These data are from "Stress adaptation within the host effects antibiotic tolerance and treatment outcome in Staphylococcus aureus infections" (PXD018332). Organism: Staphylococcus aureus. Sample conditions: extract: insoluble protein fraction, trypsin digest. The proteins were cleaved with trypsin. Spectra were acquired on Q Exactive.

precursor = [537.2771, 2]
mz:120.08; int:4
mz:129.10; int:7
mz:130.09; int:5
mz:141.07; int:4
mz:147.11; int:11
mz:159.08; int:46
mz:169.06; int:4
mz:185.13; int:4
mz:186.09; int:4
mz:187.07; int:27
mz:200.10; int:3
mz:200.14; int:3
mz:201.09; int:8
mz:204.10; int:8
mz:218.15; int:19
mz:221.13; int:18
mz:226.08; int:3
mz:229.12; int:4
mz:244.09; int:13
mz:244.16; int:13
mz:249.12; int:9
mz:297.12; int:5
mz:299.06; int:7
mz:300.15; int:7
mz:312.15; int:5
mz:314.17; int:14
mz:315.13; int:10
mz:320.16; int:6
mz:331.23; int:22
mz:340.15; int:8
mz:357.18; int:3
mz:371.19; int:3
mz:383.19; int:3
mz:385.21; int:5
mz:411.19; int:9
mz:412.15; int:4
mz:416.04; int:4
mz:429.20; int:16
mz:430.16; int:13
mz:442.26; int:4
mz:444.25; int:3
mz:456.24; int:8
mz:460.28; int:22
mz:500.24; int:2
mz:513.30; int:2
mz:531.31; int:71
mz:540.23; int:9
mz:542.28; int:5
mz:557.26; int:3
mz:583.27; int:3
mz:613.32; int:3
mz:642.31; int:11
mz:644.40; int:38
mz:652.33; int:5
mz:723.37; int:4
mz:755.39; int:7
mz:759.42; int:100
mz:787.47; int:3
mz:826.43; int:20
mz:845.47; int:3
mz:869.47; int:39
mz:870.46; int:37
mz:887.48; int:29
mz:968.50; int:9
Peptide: DAQDIAELAK
Confidence: very strong
Next best: none
PTMs: none
Formula: C45H76N12O18
Monoisotopic mass: 1072.5401 Da
Mass error: -0.4 ppm
Neutral mass: 1072.540 Da
Stretches of unproven order: D1-A2
Peak assignments:
mz:120.08; int:4; ion:?
mz:129.10; int:7; ion:y1-H2O
mz:130.09; int:5; ion:y1-NH3
mz:141.07; int:4; ion:?
mz:147.11; int:11; ion:y1
mz:159.08; int:46; ion:a2
mz:169.06; int:4; ion:b2-H2O
mz:185.13; int:4; ion:internal IA
mz:186.09; int:4; ion:?
mz:187.07; int:27; ion:b2
mz:200.10; int:3; ion:internal AQ
mz:200.14; int:3; ion:y2-H2O
mz:201.09; int:8; ion:internal AE
mz:204.10; int:8; ion:?
mz:218.15; int:19; ion:y2
mz:221.13; int:18; ion:?
mz:226.08; int:3; ion:?
mz:229.12; int:4; ion:internal DI
mz:244.09; int:13; ion:internal QD
mz:244.16; int:13; ion:?
mz:249.12; int:9; ion:?
mz:297.12; int:5; ion:b3-H2O
mz:299.06; int:7; ion:?
mz:300.15; int:7; ion:internal DIA
mz:312.15; int:5; ion:?
mz:314.17; int:14; ion:internal IAE
mz:315.13; int:10; ion:b3
mz:320.16; int:6; ion:?
mz:331.23; int:22; ion:y3
mz:340.15; int:8; ion:?
mz:357.18; int:3; ion:internal QDI
mz:371.19; int:3; ion:?
mz:383.19; int:3; ion:?
mz:385.21; int:5; ion:internal AELA
mz:411.19; int:9; ion:?
mz:412.15; int:4; ion:b4-H2O
mz:416.04; int:4; ion:?
mz:429.20; int:16; ion:internal DIAE
mz:430.16; int:13; ion:b4
mz:442.26; int:4; ion:y4-H2O
mz:444.25; int:3; ion:y8²⁺
mz:456.24; int:8; ion:?
mz:460.28; int:22; ion:y4
mz:500.24; int:2; ion:?
mz:513.30; int:2; ion:y5-H2O
mz:531.31; int:71; ion:y5
mz:540.23; int:9; ion:?
mz:542.28; int:5; ion:?
mz:557.26; int:3; ion:?
mz:583.27; int:3; ion:?
mz:613.32; int:3; ion:?
mz:642.31; int:11; ion:?
mz:644.40; int:38; ion:y6
mz:652.33; int:5; ion:?
mz:723.37; int:4; ion:?
mz:755.39; int:7; ion:?
mz:759.42; int:100; ion:y7
mz:787.47; int:3; ion:?
mz:826.43; int:20; ion:?
mz:845.47; int:3; ion:?
mz:869.47; int:39; ion:y8-H2O
mz:870.46; int:37; ion:y8-NH3
mz:887.48; int:29; ion:y8
mz:968.50; int:9; ion:?